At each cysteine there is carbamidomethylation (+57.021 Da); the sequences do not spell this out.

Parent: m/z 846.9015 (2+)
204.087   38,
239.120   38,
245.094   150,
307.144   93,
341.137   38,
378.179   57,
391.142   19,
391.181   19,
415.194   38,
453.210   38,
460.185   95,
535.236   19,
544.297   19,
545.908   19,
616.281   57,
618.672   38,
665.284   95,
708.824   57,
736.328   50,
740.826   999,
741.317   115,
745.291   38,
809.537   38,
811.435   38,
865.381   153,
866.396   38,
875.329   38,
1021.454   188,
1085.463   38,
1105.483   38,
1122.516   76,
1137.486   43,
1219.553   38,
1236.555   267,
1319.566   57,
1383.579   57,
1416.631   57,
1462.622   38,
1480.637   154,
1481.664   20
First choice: VLPM[+15.9949]NTGVEAGETACK
Match probability: 99%
Molecular formula: C69H117N19O26S2
Calculated monoisotopic mass: 1691.7859 Da
Bond coverage: 10 of 15
Assigned peaks:
  740.826 y14++
  1236.555 y12
  1021.454 y10
  1480.637 y14
  865.381 y8
  245.094 internal-PM[+15.9949]
  460.185 internal-PM[+15.9949]NT
  665.284 y6
  307.144 y2
  1122.516 y11
  378.179 y3
  708.824 y14-CH4SO++
  1383.579 y13
  1416.631 y14-CH4SO
  736.328 y7
  1105.483 y11-NH3
  1462.622 y14-H2O

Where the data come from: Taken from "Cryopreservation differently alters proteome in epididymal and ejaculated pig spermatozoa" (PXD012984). Source species: Sus scrofa domesticus. enzyme=trypsin. Acquired on TripleTOF 5600.